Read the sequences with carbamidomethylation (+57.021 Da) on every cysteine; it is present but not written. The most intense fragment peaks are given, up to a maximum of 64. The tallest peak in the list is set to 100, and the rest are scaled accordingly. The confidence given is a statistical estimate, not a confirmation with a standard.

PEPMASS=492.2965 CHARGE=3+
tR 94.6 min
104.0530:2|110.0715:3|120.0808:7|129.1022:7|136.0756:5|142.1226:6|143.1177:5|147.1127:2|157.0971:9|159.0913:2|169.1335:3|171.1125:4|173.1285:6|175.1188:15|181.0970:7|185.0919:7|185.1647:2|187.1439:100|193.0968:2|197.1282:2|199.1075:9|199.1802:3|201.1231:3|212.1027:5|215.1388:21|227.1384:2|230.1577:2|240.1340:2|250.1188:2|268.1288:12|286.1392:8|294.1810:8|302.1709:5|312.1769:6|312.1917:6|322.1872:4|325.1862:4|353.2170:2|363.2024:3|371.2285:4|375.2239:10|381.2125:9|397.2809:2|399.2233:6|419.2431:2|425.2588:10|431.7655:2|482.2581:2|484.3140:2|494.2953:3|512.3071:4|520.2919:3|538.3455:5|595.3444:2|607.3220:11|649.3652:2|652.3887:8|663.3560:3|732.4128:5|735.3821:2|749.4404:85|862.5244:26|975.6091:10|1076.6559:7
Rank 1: TISPTILPNILHR (prob. 0.99)
Molecular formula: C67H115N19O18 | Bond coverage: 11 of 12 | Organism: Dicentrarchus labrax | Observed mass: 1473.868 Da
Assigned peaks: H immonium at 110.0715, internal SP-CO at 157.0971, internal PT-CO at 171.1125, internal IS-CO at 173.1285, y1 at 175.1188, internal PT-H2O at 181.0970, internal SP at 185.0919, a2 at 187.1439, b2-H2O at 197.1282, internal PT at 199.1075, internal IS at 201.1231, internal PN at 212.1027, b2 at 215.1388, internal SPT-H2O at 268.1288, internal SPT at 286.1392, internal PTI-H2O at 294.1810, b3 at 302.1709, y2 at 312.1769, internal PTI at 312.1917, internal LPN at 325.1862, a4 at 371.2285, y6++ at 375.2239, b4-H2O at 381.2125, b4 at 399.2233, y3 at 425.2588, y7++ at 431.7655, b5-H2O at 482.2581, y4 at 538.3455, b6-H2O at 595.3444, y5 at 652.3887, y6-NH3 at 732.4128, y6 at 749.4404, y7 at 862.5244, y8 at 975.6091, y9 at 1076.6559

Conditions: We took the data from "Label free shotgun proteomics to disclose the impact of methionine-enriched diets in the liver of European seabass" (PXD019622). Material from Dicentrarchus labrax was analysed. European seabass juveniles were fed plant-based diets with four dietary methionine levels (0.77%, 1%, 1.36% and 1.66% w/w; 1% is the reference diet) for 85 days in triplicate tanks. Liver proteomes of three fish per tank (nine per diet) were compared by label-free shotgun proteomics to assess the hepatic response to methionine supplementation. The protease used was trypsin. The measurements were made on Q Exactive.